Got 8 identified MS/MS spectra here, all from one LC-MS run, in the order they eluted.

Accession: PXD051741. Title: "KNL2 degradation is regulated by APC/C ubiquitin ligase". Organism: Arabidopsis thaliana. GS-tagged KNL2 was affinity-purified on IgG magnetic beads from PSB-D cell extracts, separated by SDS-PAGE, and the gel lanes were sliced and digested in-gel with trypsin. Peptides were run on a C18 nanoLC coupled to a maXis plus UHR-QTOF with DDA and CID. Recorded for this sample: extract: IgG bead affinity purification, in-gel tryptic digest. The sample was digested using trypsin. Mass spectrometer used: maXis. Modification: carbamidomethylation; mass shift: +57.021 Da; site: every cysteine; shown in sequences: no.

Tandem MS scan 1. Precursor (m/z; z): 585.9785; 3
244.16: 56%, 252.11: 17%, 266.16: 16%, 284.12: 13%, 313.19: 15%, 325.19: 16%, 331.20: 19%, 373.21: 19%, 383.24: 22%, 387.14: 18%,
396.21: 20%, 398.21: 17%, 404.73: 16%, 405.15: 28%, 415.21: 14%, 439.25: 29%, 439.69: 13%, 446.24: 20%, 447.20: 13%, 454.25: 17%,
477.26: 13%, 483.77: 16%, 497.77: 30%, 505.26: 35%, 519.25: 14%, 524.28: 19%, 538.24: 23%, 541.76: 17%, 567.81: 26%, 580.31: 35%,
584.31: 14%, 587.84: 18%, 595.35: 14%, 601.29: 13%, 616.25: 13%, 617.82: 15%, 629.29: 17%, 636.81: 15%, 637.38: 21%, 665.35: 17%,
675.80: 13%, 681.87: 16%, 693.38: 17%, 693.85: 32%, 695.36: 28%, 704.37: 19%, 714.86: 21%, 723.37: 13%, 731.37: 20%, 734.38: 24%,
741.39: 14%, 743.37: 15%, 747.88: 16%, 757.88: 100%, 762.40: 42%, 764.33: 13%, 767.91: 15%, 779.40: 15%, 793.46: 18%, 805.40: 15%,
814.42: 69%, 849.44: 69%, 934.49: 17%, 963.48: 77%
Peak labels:
y(2) 244.16
y(3) 331.20
y(5) 505.26
y(8) 762.40
y(9) 849.44
y(10) 963.48
y(12)++ 601.29
y(13)++ 636.81
y(15)++ 757.88
y(16)++ 814.42
b(7) 793.46
b(8)++ 454.25
b(9)++ 497.77
b(16)++ 805.40
y(3)-H2O 313.19
y(11)-H2O++ 541.76
b(12)-NH3++ 617.82
b(14)-H2O++ 704.37
b(15)-H2O++ 747.88
prec-NH3+++ 580.31
int. HN 252.11
Candidate peptides: {"KLEIATHNSGSLSSSPK": "99%"}

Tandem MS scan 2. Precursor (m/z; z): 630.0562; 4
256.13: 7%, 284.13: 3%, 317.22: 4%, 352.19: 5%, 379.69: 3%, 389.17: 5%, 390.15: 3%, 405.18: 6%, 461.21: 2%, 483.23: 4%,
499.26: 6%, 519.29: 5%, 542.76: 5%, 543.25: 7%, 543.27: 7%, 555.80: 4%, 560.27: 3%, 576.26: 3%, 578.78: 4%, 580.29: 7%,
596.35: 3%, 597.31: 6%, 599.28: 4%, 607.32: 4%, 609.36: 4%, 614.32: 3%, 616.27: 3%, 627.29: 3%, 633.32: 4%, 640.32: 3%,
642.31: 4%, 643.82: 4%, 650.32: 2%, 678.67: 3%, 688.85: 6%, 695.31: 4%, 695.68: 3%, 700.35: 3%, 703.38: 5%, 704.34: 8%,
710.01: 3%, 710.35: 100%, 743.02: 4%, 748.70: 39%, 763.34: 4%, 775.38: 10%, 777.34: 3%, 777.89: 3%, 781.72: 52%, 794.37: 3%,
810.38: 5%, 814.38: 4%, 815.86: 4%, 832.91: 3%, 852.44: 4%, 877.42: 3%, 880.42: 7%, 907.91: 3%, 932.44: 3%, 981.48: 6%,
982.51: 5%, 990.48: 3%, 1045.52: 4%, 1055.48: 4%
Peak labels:
y(5) 519.29
y(7) 703.38
y(7)++ 352.19
y(11) 1045.52
y(16)++ 775.38
y(17)++ 832.91
y(21)+++ 710.35
y(22)+++ 748.70
y(23)+++ 781.72
b(4) 389.17
b(10) 1055.48
b(18)++ 907.91
b(3)-H2O 256.13
int. DPNR 483.23
int. PNRPD 580.29
Candidate peptides: {"SSVDPNRPDSSSSRPGSTPSSSGLR": "90%"}

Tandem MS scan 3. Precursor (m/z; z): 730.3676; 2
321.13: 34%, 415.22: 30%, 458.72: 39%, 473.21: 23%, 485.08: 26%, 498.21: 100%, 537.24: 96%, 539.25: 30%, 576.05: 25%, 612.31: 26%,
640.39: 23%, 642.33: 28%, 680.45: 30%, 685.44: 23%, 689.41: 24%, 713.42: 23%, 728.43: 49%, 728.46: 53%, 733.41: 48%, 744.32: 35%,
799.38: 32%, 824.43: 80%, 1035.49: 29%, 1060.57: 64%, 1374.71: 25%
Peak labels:
y(7) 824.43
y(9) 1060.57
b(5) 537.24
b(7) 799.38
Candidate peptides: {"GEVNHVYNIGTTR": "90%"}

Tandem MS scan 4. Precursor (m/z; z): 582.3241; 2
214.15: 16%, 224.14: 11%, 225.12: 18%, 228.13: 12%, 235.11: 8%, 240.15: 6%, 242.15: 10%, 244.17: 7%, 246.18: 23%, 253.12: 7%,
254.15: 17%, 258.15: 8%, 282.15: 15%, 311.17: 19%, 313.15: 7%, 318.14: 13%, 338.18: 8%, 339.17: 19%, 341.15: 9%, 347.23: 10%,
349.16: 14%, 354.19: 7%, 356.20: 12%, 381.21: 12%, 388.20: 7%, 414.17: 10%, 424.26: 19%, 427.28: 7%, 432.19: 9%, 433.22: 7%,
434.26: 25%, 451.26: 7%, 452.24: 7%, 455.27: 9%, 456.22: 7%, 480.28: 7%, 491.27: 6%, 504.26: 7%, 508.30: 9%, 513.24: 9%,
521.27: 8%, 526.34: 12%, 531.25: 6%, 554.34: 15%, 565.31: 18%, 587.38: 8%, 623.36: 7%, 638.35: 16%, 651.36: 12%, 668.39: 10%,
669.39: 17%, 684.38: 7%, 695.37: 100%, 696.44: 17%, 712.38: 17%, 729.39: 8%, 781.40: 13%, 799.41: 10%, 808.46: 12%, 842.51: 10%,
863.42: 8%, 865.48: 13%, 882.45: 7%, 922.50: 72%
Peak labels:
y(2) 246.18
y(3) 347.23
y(4) 434.26
y(6) 638.35
y(7) 695.37
y(8) 808.46
y(9) 865.48
y(10) 922.50
b(2) 242.15
b(2)-H2O 224.14
b(2)-NH3 225.12
b(3)-NH3 282.15
b(4)-H2O 338.18
b(4)-NH3 339.17
b(7)-H2O 565.31
b(8)-H2O 712.38
b(9)-H2O 799.41
a(2) 214.15
int. LGG 228.13
int. FS 235.11
Candidate peptides: {"QLGGIGGFSTVK": "99%"}

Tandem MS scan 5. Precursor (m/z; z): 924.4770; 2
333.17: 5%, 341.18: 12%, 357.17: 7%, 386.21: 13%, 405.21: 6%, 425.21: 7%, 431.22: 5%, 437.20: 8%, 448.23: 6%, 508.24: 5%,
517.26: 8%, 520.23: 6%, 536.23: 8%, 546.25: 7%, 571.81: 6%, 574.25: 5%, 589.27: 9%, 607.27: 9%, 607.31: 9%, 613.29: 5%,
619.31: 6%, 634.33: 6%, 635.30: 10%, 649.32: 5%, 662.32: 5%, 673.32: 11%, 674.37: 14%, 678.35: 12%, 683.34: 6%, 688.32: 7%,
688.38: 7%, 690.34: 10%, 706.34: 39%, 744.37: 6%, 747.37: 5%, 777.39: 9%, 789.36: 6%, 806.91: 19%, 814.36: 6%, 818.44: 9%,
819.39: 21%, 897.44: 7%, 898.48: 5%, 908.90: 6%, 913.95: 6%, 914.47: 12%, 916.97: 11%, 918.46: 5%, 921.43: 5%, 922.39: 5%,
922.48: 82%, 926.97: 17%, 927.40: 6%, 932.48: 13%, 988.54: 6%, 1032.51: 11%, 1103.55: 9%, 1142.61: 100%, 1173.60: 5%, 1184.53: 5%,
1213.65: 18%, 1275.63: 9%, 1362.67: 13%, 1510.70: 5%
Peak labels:
y(3) 386.21
y(8) 819.39
y(9) 932.48
y(11) 1142.61
y(11)++ 571.81
y(12) 1213.65
b(6) 635.30
b(7) 706.34
y(9)-H2O 914.47
b(7)-H2O 688.32
a(6) 607.31
a(7) 678.35
int. YGLA 405.21
Candidate peptides: {"VSDYGLAPIISSTSAPNR": "90%"}

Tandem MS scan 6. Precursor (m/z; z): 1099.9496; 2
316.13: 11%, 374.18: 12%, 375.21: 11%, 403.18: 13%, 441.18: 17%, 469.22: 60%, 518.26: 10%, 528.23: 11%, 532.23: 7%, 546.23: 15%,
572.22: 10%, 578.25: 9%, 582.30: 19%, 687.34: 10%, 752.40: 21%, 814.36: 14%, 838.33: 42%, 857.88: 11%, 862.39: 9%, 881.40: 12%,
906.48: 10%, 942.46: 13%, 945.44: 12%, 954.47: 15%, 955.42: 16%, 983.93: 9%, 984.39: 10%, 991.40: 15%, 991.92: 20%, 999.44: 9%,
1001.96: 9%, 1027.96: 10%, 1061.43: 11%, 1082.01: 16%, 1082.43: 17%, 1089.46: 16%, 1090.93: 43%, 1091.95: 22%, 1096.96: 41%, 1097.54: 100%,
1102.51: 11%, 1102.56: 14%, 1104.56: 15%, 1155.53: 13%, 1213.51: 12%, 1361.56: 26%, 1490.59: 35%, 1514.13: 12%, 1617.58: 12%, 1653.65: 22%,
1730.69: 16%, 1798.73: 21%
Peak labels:
y(3) 469.22
y(4) 582.30
y(8) 954.47
y(11) 1361.56
y(12) 1490.59
y(13) 1653.65
b(5) 546.23
b(7) 838.33
b(14) 1617.58
b(15) 1730.69
b(4)-H2O 441.18
b(5)-H2O 528.23
a(3) 374.18
prec-H2O++ 1090.93
Candidate peptides: {"NTWGSYECSCSGDLLYMR": "90%"}

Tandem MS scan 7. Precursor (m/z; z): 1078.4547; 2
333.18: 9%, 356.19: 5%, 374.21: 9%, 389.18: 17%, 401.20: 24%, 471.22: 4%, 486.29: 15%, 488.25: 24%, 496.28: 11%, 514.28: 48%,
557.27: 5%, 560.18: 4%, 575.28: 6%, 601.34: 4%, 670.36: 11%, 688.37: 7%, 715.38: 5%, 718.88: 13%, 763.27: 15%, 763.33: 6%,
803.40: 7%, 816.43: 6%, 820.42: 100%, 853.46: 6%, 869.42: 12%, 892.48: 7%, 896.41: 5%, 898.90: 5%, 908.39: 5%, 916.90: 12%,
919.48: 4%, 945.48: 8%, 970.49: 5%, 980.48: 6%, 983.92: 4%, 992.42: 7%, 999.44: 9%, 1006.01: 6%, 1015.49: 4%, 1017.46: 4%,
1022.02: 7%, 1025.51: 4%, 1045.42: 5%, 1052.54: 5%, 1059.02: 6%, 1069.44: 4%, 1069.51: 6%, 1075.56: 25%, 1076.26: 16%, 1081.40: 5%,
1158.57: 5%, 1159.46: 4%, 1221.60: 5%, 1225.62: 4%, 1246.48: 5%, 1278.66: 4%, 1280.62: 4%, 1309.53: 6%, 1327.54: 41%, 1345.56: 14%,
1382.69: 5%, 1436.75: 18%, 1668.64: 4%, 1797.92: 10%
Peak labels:
y(3) 374.21
y(4) 488.25
y(5) 601.34
y(6) 715.38
y(7) 816.43
y(8) 945.48
y(10) 1221.60
b(7) 763.27
b(15) 1668.64
y(4)-NH3 471.22
b(5)-H2O 560.18
prec-H2O++ 1069.44
Candidate peptides: {"(ac)-MMGSENADGFEETNLNAQR": "90%"}

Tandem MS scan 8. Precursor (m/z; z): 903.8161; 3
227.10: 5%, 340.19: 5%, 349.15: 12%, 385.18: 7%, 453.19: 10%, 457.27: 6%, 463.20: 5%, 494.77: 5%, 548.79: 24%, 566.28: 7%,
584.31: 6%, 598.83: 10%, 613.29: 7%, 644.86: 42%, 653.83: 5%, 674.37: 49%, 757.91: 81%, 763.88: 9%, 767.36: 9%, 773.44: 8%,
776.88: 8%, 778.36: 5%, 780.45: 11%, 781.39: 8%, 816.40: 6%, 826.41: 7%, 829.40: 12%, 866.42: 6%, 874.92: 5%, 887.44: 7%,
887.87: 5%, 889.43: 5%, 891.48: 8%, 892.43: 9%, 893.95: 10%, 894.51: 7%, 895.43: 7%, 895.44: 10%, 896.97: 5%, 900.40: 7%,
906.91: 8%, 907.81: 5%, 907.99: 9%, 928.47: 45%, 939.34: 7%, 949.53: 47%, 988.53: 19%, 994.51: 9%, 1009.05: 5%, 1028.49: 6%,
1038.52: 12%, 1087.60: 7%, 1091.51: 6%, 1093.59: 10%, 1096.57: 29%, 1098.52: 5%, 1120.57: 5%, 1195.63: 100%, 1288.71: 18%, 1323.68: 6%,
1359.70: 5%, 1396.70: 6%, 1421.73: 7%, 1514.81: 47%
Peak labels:
y(9) 949.53
y(12) 1288.71
y(12)++ 644.86
y(14) 1514.81
y(14)++ 757.91
y(17)++ 891.48
b(7) 829.40
b(8) 928.47
b(10) 1096.57
b(10)++ 548.79
b(11) 1195.63
b(13) 1421.73
int. PE 227.10
int. PEPE 453.19
int. PEPEI 566.28
Candidate peptides: {"RIETVDDVPAVPEPEIPGTSILSFK": "90%"}